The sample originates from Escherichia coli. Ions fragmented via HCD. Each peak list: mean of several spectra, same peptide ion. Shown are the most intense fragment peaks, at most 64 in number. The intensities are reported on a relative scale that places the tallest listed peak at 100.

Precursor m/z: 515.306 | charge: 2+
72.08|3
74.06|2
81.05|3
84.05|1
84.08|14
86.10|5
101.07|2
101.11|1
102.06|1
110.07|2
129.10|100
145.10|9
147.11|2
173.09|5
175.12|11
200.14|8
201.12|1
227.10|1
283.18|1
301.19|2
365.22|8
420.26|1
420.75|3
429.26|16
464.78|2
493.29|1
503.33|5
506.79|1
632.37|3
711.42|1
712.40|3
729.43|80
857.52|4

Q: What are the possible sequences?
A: TAKPETVKR
Match probability: 99%
Other contenders: none close

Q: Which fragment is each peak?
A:
72.08: imm. V
74.06: a1
84.05: imm. E-H2O
84.08: imm. K-NH3
101.11: imm. K
102.06: imm. E
145.10: a2
173.09: b2
175.12: y1
200.14: internal-AK
201.12: internal-TV
227.10: internal-PE
283.18: b3-H2O
301.19: b3
365.22: y6++
420.26: y7-H2O++
420.75: y7-NH3++
429.26: y7++
464.78: y8++
503.33: y4
506.79: precursor-NH3++
632.37: y5
711.42: y6-H2O
712.40: y6-NH3
729.43: y6
857.52: y7